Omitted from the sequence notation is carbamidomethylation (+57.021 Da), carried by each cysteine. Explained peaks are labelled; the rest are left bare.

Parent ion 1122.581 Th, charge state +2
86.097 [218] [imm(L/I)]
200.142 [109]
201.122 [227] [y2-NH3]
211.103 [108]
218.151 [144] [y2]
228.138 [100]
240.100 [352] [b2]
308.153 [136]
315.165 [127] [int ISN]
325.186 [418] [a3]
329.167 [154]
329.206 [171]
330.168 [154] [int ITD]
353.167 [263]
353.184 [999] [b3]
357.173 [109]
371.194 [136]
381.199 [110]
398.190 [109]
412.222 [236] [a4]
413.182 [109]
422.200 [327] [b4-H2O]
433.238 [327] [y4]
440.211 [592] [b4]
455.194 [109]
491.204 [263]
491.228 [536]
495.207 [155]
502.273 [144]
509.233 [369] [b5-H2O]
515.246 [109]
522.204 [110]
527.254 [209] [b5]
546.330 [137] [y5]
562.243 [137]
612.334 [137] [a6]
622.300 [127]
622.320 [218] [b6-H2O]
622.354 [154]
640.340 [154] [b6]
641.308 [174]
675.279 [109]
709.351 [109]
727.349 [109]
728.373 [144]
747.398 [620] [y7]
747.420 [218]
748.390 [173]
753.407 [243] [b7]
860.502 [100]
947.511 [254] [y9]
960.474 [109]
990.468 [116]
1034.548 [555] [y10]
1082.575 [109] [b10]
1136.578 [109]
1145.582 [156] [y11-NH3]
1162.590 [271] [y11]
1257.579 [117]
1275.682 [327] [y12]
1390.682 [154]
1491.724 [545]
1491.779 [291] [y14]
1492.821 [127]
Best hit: [Gln->pyro-Glu]-QQLSSLITDLQSSISNLSQAK
Estimated confidence: 99%
Modified residues: cyclisation to pyroglutamate on the N-terminus
Formula: C95H162N26O36
Monoisotopic mass: 2243.1645 Da
Explained intensity: 58%
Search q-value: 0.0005
Source protein: Nuclear mitotic apparatus protein 1 (NUMA1, Q14980)
Protein positions: 462-482
Organism: Homo sapiens
Neutral mass: 2243.147 Da

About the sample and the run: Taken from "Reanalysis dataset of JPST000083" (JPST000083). Sample source (organism): Homo sapiens. The digest was prepared with trypsin. The experiment used TripleTOF 5600 as its mass spectrometer.